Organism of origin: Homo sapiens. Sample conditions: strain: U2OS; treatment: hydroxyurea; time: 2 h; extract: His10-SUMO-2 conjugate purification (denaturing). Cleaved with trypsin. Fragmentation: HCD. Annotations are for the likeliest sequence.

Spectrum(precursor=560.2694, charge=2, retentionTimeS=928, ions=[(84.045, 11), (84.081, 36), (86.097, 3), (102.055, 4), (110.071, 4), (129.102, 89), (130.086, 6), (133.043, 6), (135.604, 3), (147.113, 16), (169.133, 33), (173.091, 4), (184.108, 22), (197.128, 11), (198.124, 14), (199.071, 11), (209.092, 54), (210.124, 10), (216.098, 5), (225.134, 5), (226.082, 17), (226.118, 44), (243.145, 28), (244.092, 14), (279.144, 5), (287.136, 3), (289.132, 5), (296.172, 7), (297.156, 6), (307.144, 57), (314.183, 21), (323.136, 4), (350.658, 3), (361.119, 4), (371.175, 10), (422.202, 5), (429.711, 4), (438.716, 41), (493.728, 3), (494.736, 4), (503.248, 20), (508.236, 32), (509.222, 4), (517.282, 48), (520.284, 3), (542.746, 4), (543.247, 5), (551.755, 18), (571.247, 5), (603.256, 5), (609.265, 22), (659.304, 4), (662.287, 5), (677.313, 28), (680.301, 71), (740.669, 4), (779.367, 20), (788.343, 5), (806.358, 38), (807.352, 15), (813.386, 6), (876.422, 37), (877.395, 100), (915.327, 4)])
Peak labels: 147.113 = y1 +K; 307.144 = y2 +C[Carbamidomethyl]; 517.282 = y4 +PL; 677.313 = y5 +C[Carbamidomethyl]; 806.358 = y6 +E; 877.395 = y7 +A; 503.248 = y8^2 +K; 243.145 = b2 +NK; 314.183 = b3 +A; 603.256 = b5 +EC[Carbamidomethyl]; 350.658 = b6^2 +P; 813.386 = b7 +L; 129.102 = y1-18; 130.086 = y1-17; 289.132 = y2-18; 788.343 = y6-18; 494.736 = y8-17^2; 225.134 = b2-18; 226.118 = b2-17; 296.172 = b3-18; 297.156 = b3-17; 551.755 = precursor-17^2; 361.119 = int(AEC[Carbamidomethyl]); 371.175 = int(C[Carbamidomethyl]PL); 84.045 = Imm-E-18; 84.081 = Imm-K-17; 86.097 = Imm-L/I; 102.055 = Imm-E; 133.043 = Imm-C(cam)
Assignment: NKAEC[Carbamidomethyl]PLC[Carbamidomethyl]K, 99%
Modifications: carbamidomethylation on C5 and carbamidomethylation on C8
Monoisotopic mass: 1118.5213 Da
Precursor error: +2.7 ppm
Bonds covered: 8 of 8
Protein match: E3 ubiquitin-protein ligase Topors (TOPORS, Q9NS56)
Observed mass: 1118.524 Da